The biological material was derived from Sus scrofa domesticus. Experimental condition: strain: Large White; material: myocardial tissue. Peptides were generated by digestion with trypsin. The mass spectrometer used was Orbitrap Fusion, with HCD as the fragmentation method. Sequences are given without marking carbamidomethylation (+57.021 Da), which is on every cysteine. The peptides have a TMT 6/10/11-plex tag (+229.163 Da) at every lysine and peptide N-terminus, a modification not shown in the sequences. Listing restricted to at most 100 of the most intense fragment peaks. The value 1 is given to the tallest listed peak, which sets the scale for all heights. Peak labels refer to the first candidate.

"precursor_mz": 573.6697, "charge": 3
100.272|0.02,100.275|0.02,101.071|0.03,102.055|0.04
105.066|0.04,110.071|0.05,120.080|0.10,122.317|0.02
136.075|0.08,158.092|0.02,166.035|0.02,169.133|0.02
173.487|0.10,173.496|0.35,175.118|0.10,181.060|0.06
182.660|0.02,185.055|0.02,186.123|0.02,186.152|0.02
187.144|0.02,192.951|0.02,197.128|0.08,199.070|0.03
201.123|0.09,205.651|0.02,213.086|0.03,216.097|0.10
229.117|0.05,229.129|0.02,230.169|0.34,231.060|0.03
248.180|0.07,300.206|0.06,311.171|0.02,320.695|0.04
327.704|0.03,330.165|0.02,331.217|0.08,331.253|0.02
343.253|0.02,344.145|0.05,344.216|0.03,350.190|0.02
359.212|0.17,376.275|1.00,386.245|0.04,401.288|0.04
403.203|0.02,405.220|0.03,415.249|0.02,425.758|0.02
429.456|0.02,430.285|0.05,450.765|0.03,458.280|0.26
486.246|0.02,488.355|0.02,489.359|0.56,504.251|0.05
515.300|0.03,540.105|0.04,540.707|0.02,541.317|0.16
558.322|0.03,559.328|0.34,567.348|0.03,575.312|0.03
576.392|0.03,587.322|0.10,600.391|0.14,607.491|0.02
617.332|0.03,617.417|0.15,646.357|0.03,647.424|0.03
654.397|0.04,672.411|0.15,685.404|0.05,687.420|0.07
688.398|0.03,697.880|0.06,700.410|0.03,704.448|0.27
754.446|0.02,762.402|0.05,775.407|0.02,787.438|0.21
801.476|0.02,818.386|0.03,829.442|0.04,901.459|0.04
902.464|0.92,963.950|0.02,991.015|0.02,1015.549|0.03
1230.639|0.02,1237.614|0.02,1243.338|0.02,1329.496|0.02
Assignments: 376.275 y1, 489.359 y2, 617.417 y3, 704.448 y4, 359.212 b1, 458.280 b2, 559.328 b3, 672.411 b4, 787.438 b5, 902.464 b6, 1015.549 b7, 1230.639 b9, 600.391 y3-NH3, 687.420 y4-NH3, 344.216 y4-NH3++, 541.317 b3-H2O, 654.397 b4-H2O, 331.217 a1, 430.285 a2, 201.123 int. VT, 216.097 int. SQ, 229.117 int. LD, 231.060 int. DD, 330.165 int. TLD, 344.145 int. LDD, 101.071 immonium Q, 102.055 immonium E, 230.169 tag ion
Interpretation: EVTLDDISQIK, 99%
Chemical formula: C70[13C]8H133N15[15N]2O25
Monoisotopic mass: 1717.9868 Da
Mass error: +0.3 ppm
Backbone bonds with an ion: 10 of 10
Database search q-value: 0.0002
Order taken from the database: none